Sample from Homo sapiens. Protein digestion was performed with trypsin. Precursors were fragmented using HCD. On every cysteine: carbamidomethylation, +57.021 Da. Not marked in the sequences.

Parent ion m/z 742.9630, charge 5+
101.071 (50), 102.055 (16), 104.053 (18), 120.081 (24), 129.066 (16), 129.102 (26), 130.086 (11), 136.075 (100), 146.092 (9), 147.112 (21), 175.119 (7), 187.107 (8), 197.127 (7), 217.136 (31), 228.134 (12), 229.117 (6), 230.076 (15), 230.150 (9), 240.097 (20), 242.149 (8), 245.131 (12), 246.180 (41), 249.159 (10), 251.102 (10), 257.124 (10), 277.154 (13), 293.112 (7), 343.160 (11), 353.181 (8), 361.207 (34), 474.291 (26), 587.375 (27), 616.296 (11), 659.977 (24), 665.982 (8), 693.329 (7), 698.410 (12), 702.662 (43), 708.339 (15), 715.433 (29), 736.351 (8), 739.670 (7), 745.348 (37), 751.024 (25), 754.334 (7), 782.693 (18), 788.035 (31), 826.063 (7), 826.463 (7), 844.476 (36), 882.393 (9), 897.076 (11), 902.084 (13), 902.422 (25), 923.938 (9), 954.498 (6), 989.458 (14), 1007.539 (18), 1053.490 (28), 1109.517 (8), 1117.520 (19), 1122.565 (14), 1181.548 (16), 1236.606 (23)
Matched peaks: 101.071 immonium Q; 102.055 immonium E; 104.053 immonium M; 129.102 y1-H2O; 130.086 y1-NH3; 136.075 immonium Y; 147.112 y1; 217.136 a2; 228.134 int LN; 229.117 int LD; 230.076 int ND; 242.149 int QL; 245.131 b2; 246.180 y2; 257.124 int QQ; 293.112 int YE; 343.160 int LND; 361.207 y3; 474.291 y4; 587.375 y5; 616.296 b15+++; 659.977 b16+++; 698.410 y6-NH3; 702.662 b17+++; 715.433 y6; 745.348 b18+++; 788.035 b19+++; 826.463 y7-H2O; 844.476 y7; 902.084 b22+++; 902.422 b22+++ isotope; 923.938 b15++; 989.458 b16++; 1007.539 y8; 1053.490 b17++; 1117.520 b18++; 1122.565 y9; 1181.548 b19++; 1236.606 y10
Possible sequences:
1) MLTDKEREMAEIRDQMQQQLNDYEQLLDVK (confidence 99%)
Calculated monoisotopic mass: 3709.7750 Da; Error: +1.0 ppm; Protein: Lamin-B1 (LMNB1, P20700); Residues: 338-367; Protein's organism: Homo sapiens; Precursor neutral mass: 3709.779 Da; Stretches of unproven order: M1-L2, T3-Q15